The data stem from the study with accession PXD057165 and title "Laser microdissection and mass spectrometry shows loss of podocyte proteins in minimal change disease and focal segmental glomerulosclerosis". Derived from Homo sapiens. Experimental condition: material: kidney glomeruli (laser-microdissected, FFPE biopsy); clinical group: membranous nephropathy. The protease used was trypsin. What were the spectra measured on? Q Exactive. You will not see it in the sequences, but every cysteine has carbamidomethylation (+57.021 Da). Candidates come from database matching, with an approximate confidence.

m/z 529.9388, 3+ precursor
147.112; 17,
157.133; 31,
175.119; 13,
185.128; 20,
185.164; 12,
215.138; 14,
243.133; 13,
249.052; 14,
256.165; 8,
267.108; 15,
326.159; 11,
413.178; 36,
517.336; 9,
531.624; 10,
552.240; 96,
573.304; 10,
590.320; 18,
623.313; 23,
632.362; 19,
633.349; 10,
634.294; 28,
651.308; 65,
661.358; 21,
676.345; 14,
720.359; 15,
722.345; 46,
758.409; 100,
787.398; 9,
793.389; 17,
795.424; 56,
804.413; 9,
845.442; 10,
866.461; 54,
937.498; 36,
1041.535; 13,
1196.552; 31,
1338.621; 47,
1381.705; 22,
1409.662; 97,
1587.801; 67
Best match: HEEK[+27.9949]VAAYDKLEK
Estimated confidence: 0.90
Mods: formylation on K4
Monoisotopic mass: 1586.7940 Da
Mass error: +0.3 ppm
Cleavages seen: 8 of 12
Protein: Myosin-9 (MYH9, P35579)
Location: 1401-1413
Species: Homo sapiens
Matched peaks: {"147.112": "y1", "517.336": "y4", "632.362": "y5", "795.424": "y6", "866.461": "y7", "937.498": "y8", "661.358": "y11^2+", "267.108": "b2", "552.240": "b4", "651.308": "b5", "326.159": "b5^2+", "722.345": "b6", "793.389": "b7", "623.313": "a5", "1587.801": "parent", "215.138": "int LE-CO", "243.133": "int LE", "256.165": "int K[+27.9949]V"}